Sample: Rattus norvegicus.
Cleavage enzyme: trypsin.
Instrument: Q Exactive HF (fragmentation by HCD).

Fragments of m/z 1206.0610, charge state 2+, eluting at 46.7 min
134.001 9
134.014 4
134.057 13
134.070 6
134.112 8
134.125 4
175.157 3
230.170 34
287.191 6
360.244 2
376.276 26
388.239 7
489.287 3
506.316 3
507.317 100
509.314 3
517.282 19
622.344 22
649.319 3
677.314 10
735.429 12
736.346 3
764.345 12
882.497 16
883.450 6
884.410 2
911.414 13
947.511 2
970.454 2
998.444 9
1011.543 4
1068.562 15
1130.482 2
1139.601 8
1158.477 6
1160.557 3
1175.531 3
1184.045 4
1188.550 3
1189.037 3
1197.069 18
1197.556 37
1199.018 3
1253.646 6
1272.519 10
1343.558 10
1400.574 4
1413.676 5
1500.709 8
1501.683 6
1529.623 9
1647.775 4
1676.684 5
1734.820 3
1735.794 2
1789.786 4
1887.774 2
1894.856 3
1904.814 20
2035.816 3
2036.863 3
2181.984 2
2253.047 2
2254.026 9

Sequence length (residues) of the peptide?
17 residues in total.

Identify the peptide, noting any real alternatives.
(tmt)-GTEC(cam)SFSC(cam)NAGEFLDMK(tmt)
ID confidence: 99%

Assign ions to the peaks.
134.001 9 unassigned
134.014 4 unassigned
134.057 13 unassigned
134.070 6 unassigned
134.112 8 unassigned
134.125 4 unassigned
175.157 3 unassigned
230.170 34 cleaved tag
287.191 6 b1+
360.244 2 a2+
376.276 26 y1+
388.239 7 b2+
489.287 3 a3+
506.316 3 unassigned
507.317 100 y2+
509.314 3 unassigned
517.282 19 b3+
622.344 22 y3+
649.319 3 a4+
677.314 10 b4+
735.429 12 y4+
736.346 3 a5+
764.345 12 b5+
882.497 16 y5+
883.450 6 unassigned
884.410 2 unassigned
911.414 13 b6+
947.511 2 unassigned
970.454 2 a7+
998.444 9 b7+
1011.543 4 y6+
1068.562 15 y7+
1130.482 2 a8+
1139.601 8 y8+
1158.477 6 b8+
1160.557 3 unassigned
1175.531 3 unassigned
1184.045 4 unassigned
1188.550 3 unassigned
1189.037 3 unassigned
1197.069 18 prec-H2O++
1197.556 37 prec-NH3++
1199.018 3 unassigned
1253.646 6 y9+
1272.519 10 b9+
1343.558 10 b10+
1400.574 4 b11+
1413.676 5 y10+
1500.709 8 y11+
1501.683 6 unassigned
1529.623 9 b12+
1647.775 4 y12+
1676.684 5 b13+
1734.820 3 y13+
1735.794 2 unassigned
1789.786 4 b14+
1887.774 2 b15-NH3+
1894.856 3 y14+
1904.814 20 b15+
2035.816 3 unassigned
2036.863 3 unassigned
2181.984 2 unassigned
2253.047 2 unassigned
2254.026 9 unassigned

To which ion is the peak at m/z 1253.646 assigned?
The ion y9+ accounts for m/z 1253.646: the last 9 residues (NAGEFLDMK), charge 1+.

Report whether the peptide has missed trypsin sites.
Missed sites: 0.

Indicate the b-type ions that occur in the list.
b1, b2, b3, b4, b5, b6, b7, b8, b9, b10, b11, b12, b13, b14 and b15.